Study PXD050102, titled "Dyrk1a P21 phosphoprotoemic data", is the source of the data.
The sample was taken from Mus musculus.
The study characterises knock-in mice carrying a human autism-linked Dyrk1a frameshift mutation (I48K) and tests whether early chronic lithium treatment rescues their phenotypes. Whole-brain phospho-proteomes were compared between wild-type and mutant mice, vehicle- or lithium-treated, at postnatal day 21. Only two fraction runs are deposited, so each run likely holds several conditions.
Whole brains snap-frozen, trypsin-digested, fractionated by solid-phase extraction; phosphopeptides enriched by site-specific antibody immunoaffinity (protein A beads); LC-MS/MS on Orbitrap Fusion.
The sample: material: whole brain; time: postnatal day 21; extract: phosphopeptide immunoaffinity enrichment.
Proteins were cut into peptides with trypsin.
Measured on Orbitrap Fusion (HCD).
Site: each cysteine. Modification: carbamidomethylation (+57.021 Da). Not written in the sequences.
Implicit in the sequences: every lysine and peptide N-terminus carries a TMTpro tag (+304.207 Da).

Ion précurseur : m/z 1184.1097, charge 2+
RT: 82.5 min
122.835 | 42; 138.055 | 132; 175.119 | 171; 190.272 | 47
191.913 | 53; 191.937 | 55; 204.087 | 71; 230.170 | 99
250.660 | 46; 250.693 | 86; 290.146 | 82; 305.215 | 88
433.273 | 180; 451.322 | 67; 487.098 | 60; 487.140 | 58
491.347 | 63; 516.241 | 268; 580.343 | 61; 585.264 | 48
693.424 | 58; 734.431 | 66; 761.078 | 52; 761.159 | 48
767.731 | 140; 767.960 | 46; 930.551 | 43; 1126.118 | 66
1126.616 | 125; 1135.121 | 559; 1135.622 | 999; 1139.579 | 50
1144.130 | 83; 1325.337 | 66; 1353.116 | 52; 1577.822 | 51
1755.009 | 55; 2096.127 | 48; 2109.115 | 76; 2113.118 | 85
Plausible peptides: {"QFLSETEKLS(ph)PEDR": "95%"}
Modifications: phosphorylation on S10 | Monoisotopic mass: 2366.2016 Da | Mass error: +1.4 ppm | Explained intensity: 56% | Bond coverage: 7 of 13 | Organism: Mus musculus | Residues whose order the peaks leave open: S4-E7, K8-S10, P11-E12
Interpreted peaks: 175.119 (y1) | 290.146 (y2) | 516.241 (y4) | 433.273 (b1) | 580.343 (b2) | 693.424 (b3) | 1139.579 (b7) | 585.264 (y5-H3PO4) | 1135.121 (prec-H3PO4++) | 305.215 (whole tag) | 1135.622 (prec-H3PO4++ 13C)